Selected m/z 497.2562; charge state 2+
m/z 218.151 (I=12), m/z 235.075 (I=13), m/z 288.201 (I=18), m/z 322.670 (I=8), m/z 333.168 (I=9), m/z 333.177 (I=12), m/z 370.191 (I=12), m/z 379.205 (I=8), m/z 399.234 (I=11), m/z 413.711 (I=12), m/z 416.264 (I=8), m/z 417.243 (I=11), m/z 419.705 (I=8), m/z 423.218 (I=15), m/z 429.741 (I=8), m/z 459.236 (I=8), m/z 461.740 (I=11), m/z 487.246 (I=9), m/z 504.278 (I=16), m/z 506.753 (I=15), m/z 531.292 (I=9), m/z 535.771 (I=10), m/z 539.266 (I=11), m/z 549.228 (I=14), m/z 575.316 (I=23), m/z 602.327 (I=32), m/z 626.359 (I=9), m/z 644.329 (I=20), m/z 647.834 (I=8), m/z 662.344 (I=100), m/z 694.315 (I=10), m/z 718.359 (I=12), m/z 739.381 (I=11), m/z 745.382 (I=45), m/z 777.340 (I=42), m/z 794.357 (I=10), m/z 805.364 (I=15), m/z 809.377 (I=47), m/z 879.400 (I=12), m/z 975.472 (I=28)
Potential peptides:
1) ALM(+15.99)SASEIR 0.99
PTMs: oxidation on M3 | Elemental formula: C40H72N12O15S | Mass error: +1.8 ppm | Intensity explained: 46% | Bond coverage: 7 of 8 | From protein: Histidine ammonia-lyase (hutH, B8H2S1) | Position in protein: 262-270 | Residues whose order the peaks leave open: I8-R9
Fragment assignments:
288.201: y2
322.670: y6-18^2
399.234: y3-18
417.243: y3
461.740: y8^2
487.246: y4-17
504.278: y4
575.316: y5
644.329: y6-18
662.344: y6
745.382: y7-64
809.377: y7

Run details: Derived from Caulobacter vibrioides NA1000. Experimental condition: strain: NA1000; material: whole cells. Enzyme used for proteolysis: trypsin. These spectra were measured on timsTOF Pro.